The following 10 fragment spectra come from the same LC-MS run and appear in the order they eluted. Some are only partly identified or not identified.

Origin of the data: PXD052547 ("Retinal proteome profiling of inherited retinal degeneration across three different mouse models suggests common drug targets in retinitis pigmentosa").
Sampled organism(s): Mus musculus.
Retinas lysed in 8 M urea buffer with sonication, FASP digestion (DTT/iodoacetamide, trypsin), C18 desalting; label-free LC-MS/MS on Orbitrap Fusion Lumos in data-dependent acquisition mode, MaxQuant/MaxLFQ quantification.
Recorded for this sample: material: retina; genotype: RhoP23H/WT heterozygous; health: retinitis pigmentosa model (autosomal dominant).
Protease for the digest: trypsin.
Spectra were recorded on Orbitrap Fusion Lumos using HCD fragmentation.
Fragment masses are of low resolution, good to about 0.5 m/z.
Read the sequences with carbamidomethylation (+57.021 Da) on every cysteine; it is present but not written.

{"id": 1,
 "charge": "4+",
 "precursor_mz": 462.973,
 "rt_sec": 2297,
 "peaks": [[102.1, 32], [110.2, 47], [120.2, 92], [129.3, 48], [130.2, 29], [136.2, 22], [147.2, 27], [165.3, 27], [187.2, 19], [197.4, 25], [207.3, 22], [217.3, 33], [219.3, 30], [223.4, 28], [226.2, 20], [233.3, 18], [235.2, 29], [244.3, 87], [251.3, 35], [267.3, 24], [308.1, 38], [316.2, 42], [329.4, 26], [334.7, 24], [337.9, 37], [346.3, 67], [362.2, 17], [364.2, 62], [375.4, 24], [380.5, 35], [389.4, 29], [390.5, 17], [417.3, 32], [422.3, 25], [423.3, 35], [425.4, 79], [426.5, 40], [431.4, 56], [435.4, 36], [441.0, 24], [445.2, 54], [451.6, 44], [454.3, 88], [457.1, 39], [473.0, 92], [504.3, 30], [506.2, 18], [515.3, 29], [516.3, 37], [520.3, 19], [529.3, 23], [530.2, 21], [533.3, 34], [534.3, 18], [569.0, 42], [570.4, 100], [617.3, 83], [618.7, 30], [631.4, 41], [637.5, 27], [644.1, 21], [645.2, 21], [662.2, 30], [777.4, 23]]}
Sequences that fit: {"KLM[+15.9949]HMADTIEEGTMPK selected as M+1": 0.50, "KLMHM[+15.9949]ADTIEEGTMPK selected as M+1": 0.50}
Annotation under the best match: 110.2: Imm-H, 147.2: y1, 226.2: y2-H2O, 244.3: y2, 267.3: y5++, 329.4: b5++, 375.4: y3, 422.3: b7++, 473.0: b8++, 515.3: y5-H2O, 520.3: b9-H2O++, 529.3: b9++, 533.3: y5, 645.2: y6-NH3, 662.2: y6 or y12++

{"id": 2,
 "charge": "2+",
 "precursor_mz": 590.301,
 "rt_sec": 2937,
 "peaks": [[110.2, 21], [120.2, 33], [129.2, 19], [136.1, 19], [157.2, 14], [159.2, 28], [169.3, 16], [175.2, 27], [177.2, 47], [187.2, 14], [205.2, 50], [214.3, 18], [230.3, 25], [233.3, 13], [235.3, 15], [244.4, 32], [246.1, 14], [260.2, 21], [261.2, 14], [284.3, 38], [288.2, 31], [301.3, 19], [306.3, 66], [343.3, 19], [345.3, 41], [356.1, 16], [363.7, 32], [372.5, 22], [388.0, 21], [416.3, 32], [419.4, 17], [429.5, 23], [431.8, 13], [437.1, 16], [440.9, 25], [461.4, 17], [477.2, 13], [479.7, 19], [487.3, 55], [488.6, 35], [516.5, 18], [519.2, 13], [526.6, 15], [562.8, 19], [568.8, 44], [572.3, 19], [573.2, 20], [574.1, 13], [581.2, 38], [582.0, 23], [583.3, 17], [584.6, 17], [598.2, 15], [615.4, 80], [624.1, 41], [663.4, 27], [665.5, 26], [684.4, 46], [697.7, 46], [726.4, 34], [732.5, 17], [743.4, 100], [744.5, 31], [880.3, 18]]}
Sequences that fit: {"GFTMQQAAGLR": 0.99}
Annotation: 120.2: Imm-F, 157.2: y1-H2O, 175.2: y1, 177.2: a2, 187.2: b2-H2O, 205.2: b2, 244.4: y5++, 288.2: y2, 306.3: b3, 345.3: y3, 372.5: y7++, 416.3: y4, 437.1: b4, 487.3: y5, 488.6: y9++, 581.2: p-H2O++, 615.4: y6, 743.4: y7, 744.5: y7 isotope

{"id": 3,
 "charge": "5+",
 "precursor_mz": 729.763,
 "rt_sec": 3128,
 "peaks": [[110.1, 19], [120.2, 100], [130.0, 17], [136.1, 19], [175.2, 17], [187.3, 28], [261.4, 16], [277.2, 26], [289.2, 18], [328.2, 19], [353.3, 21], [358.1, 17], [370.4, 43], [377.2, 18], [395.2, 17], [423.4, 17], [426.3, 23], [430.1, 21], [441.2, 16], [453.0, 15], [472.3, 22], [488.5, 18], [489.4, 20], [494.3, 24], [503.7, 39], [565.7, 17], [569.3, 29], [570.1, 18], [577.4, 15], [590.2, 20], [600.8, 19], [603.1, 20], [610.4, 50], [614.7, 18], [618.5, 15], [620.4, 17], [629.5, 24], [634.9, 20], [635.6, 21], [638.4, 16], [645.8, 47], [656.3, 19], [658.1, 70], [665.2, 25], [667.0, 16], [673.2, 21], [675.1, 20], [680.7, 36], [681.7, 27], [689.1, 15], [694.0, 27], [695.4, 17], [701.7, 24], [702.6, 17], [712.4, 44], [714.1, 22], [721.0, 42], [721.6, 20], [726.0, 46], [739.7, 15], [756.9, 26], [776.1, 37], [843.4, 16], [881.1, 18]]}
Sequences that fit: {"KLQAQCQFLSDGYVAHLGQLEAGSHSHAPSGPPR selected as M+1": 0.75, "KLQAQCQFLSDGYVAHLGQ[+0.9840]LEAGSHSHAPSGPPR": 0.10}
Annotation under the best match: 110.1: Imm-H, 120.2: Imm-F, 136.1: Imm-Y, 175.2: y1, 370.4: b3, 423.4: b4-H2O, 426.3: y4, 441.2: b4, 569.3: b5, 603.1: b10++, 610.4: y6, 629.5: y13++, 645.8: y19+++, 689.1: b12++, 694.0: y14++, 712.4: b6-NH3, 726.0: p-H2O^5, 776.1: y23+++

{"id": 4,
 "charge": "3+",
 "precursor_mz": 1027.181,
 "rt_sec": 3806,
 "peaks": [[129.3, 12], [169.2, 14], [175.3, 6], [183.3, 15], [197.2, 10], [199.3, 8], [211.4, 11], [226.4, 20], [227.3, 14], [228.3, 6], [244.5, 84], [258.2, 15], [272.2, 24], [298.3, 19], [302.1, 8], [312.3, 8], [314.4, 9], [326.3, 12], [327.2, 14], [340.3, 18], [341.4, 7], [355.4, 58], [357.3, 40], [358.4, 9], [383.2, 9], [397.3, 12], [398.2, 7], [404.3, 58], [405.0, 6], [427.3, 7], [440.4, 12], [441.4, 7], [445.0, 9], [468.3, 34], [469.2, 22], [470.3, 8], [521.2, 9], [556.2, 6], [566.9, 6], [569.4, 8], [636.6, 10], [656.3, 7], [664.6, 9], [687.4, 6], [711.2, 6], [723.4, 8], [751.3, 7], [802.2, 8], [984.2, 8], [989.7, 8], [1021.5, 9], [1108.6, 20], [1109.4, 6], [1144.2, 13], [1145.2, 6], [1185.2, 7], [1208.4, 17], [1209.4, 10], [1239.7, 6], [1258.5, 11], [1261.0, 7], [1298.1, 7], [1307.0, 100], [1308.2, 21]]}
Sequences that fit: {"LPEQPVEAPSEIADSSMTRPQ[+0.9840]ESLELPK": 0.25}
Annotation: 129.3: y1-H2O, 183.3: a2, 211.4: b2, 244.5: y2, 312.3: a3, 340.3: b3, 357.3: y3, 358.4: y3 isotope, 440.4: a4, 468.3: b4, 664.6: b6, 989.7: y27+++, 1021.5: p-H2O+++, 1108.6: y20++, 1144.2: y21++, 1258.5: y23++, 1307.0: y24++

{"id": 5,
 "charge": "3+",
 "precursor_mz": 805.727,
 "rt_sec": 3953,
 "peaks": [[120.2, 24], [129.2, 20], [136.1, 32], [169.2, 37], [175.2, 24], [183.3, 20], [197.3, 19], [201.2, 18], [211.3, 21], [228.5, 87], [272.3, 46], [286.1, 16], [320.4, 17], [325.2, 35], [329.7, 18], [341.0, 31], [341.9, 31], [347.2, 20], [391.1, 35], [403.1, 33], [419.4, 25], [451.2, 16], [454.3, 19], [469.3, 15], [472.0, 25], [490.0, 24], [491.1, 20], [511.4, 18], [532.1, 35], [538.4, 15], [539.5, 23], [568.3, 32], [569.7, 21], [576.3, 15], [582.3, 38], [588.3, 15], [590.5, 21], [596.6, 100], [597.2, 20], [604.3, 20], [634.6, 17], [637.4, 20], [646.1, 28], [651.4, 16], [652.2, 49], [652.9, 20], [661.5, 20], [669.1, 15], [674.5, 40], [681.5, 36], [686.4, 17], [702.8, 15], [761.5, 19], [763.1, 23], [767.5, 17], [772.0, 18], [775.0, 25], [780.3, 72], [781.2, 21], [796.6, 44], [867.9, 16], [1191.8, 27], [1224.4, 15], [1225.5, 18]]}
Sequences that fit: {"LDDGHLNN[+0.9840]SLGSPVQADVYFPR": 0.45, "LDDGHLN[+0.9840]NSLGSPVQADVYFPR": 0.35}
Annotation under the best match: 120.2: Imm-F, 136.1: Imm-Y, 175.2: y1, 201.2: a2, 211.3: b2-H2O, 272.3: y2, 419.4: y3, 538.4: b5, 569.7: b11++, 582.3: y4, 596.6: y10++, 651.4: b6, 661.5: b13++, 681.5: y5, 775.0: b15++, 796.6: y6, 1191.8: y10

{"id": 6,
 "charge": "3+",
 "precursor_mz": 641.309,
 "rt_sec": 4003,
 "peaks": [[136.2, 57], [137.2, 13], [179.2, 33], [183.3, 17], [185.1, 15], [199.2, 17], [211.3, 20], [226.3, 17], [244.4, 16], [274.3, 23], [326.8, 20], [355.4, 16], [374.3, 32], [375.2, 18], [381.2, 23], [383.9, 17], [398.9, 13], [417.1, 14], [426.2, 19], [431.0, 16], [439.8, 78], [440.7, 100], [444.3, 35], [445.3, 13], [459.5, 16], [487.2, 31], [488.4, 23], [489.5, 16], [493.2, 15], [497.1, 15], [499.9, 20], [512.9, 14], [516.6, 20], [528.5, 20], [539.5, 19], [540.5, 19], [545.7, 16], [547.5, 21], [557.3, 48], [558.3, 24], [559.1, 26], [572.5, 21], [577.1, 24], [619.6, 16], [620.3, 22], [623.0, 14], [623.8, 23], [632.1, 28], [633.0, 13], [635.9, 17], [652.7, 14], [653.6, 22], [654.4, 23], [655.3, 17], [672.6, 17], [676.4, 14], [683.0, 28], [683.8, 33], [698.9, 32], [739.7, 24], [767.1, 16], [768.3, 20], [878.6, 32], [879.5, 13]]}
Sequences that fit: {"AGDTVIPLYIPQCGECK selected as M+1": 0.60, "AGDTVIPLYIPQ[+0.9840]CGECK": 0.20}
Annotation under the best match: 136.2: Imm-Y, 244.4: b3, 426.2: b5-H2O, 439.8: y7++, 444.3: b5, 445.3: b5 isotope, 493.2: y4, 557.3: b6, 654.4: b7, 683.0: y11++, 739.7: y12++, 878.6: y7, 879.5: y7 isotope

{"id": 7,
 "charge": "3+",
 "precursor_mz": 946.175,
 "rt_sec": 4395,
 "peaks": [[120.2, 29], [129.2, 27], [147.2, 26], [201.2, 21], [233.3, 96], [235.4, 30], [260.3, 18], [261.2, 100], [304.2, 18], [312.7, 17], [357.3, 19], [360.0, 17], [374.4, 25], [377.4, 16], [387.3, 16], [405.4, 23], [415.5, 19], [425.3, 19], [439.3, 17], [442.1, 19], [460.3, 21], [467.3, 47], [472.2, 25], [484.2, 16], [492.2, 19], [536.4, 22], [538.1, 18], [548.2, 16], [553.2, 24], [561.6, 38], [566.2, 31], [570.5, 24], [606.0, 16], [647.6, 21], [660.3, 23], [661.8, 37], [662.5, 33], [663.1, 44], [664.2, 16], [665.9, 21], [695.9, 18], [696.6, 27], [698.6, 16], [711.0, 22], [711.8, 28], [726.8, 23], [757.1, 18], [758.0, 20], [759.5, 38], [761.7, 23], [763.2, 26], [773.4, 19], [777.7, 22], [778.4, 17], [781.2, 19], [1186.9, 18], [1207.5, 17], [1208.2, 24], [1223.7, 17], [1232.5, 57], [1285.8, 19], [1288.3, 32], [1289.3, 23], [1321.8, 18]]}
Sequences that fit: {"LFLNEDDKPHNPMVN[+0.9840]AGAIVVTSLIK": 0.75, "LFLNEDDKPHNPMVNAGAIVVTSLIK selected as M+1": 0.15}
Annotation under the best match: 120.2: Imm-F, 129.2: y1-H2O, 147.2: y1, 233.3: a2, 260.3: y2, 261.2: b2, 374.4: b3, 460.3: y4, 536.4: y11++, 561.6: y5, 711.0: b12++, 726.8: b20+++, 759.5: y7, 1186.9: y12, 1232.5: y23++ or b23++, 1285.8: y13

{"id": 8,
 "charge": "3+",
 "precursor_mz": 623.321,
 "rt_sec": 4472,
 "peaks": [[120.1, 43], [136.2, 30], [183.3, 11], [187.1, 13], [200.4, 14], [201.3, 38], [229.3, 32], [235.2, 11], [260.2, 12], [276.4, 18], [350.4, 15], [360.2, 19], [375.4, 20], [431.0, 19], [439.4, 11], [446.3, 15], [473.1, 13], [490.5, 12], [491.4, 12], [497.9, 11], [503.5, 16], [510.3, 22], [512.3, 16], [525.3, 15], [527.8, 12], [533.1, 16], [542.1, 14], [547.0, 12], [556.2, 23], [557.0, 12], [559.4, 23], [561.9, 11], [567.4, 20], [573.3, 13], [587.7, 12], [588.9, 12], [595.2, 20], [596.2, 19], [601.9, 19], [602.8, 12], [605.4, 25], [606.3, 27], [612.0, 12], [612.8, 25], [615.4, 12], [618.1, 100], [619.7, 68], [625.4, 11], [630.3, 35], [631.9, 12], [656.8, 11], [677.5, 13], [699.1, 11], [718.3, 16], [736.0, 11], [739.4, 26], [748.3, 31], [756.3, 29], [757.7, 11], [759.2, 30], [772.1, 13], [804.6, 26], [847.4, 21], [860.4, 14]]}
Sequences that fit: no reliable match

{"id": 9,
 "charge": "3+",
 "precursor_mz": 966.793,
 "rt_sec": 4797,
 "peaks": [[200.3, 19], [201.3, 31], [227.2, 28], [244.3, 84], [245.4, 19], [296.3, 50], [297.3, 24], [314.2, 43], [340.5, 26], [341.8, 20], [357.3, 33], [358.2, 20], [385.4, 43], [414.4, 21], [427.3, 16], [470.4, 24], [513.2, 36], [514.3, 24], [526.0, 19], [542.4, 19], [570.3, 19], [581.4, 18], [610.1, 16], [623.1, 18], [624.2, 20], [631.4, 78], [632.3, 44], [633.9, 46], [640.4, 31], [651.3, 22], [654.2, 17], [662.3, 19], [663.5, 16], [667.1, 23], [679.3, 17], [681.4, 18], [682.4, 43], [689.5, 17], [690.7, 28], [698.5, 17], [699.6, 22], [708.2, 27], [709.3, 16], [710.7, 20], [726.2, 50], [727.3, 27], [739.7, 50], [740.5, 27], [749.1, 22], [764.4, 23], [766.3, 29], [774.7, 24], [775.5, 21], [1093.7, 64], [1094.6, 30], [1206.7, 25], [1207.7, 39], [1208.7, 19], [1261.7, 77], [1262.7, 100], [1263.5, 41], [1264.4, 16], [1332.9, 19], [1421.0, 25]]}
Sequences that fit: {"RLS[+79.9663]LESEGANEGATAAPELSALEEAFR": 0.40, "RLSLES[+79.9663]EGANEGATAAPELSALEEAFR": 0.40}
Annotation under the best match: 340.5: b5++, 581.4: b5-H3PO4, 631.4: y11++, 633.9: b11++, 651.3: y5, 662.3: b5-NH3 or b12++, 667.1: y12++, 679.3: b5, 699.6: b14-H3PO4++, 764.4: y6, 766.3: b6, 1261.7: y11, 1332.9: y12

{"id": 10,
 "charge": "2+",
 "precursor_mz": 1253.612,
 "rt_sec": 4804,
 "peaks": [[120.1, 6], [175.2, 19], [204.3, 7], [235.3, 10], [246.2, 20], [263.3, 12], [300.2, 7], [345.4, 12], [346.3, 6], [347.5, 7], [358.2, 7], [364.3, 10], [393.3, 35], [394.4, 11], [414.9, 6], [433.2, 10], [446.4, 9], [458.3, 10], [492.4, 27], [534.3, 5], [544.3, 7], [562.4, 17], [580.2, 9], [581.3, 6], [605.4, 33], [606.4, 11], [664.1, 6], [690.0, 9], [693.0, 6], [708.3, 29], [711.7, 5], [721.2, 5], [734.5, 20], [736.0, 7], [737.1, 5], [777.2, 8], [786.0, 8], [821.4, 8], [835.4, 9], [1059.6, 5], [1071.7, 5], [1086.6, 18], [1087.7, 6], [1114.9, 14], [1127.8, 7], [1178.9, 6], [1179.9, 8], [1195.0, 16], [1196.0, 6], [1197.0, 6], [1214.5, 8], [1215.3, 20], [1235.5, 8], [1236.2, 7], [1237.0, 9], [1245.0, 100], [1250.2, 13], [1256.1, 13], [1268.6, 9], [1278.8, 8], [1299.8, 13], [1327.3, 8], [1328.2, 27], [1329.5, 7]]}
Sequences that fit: {"DFTSEQIDEILQ[+0.9840]NHTEIVFAR": 0.45, "DFTSEQIDEILQN[+0.9840]HTEIVFAR": 0.40, "DFTSEQIDEILQNHTEIVFAR selected as M+1": 0.10}
Annotation under the best match: 120.1: Imm-F, 175.2: y1, 235.3: a2, 246.2: y2, 263.3: b2, 364.3: b3, 393.3: y3, 394.4: y3 isotope, 433.2: b4-H2O, 492.4: y4, 562.4: b5-H2O, 580.2: b5, 605.4: y5, 606.4: y5 isotope, 708.3: b6, 734.5: y6, 786.0: y13++, 821.4: b7, 835.4: y7, 1086.6: y9, 1087.7: y9 isotope, 1245.0: p-H2O++